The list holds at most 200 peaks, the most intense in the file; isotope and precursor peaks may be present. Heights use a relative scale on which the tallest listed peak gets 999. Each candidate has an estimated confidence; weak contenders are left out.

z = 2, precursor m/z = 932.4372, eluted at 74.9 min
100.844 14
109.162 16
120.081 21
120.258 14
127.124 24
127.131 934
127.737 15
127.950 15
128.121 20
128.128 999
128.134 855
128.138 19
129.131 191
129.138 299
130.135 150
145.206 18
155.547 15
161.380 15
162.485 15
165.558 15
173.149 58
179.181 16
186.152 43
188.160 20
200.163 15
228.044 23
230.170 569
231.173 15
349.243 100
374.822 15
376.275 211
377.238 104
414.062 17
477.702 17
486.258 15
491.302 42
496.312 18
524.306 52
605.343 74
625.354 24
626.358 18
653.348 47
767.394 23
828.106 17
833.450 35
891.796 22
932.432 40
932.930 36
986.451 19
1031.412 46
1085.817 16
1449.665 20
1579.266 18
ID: [TMT6plex]-FFENC[Methylthio]DLDNDK[TMT6plex], probability 99%
Modifications: a TMT 6/10/11-plex tag on the N-terminus, methylthio (MMTS) blocking on C5 and a TMT 6/10/11-plex tag on K11 | Molecular formula: C75[13C]8H124N16[15N]2O26S2 | Error: +0.7 ppm | Backbone bonds with an ion: 8 of 10 | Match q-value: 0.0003 | Precursor neutral mass: 1862.860 Da
Annotation:
mz,ion
120.081,imm F
127.124,tag reporter
127.131,tag reporter
128.121,tag reporter
128.128,tag reporter
128.134,tag reporter
128.138,tag reporter
129.131,tag reporter
129.138,tag reporter
130.135,tag reporter
230.170,tag ion
231.173,tag ion iso1
349.243,a1
376.275,y1
377.238,b1
491.302,y2
496.312,a2
524.306,b2
605.343,y3
625.354,a3
626.358,a3 iso1
653.348,b3
767.394,b4
833.450,y5
932.432,parent++
932.930,parent++ iso1
1031.412,b6

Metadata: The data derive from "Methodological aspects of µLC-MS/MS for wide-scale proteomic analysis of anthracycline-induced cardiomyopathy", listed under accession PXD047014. Derived from Oryctolagus cuniculus. LV myocardium lysed in SDC/urea, TCEP/MMTS, acetone precipitation, Lys-C/trypsin digestion, TMT 10-plex labelling and pooling, high-pH reversed-phase fractionation, microflow (HALO C18, 1 mm) or nanoflow LC on Q Exactive Plus, positive mode MS2. Sample details: strain: New Zealand White; material: left ventricular myocardium; tmt channels: daunorubicin-treated and saline control, 3 animals each. The protease here was trypsin. Ion dissociation was performed by HCD.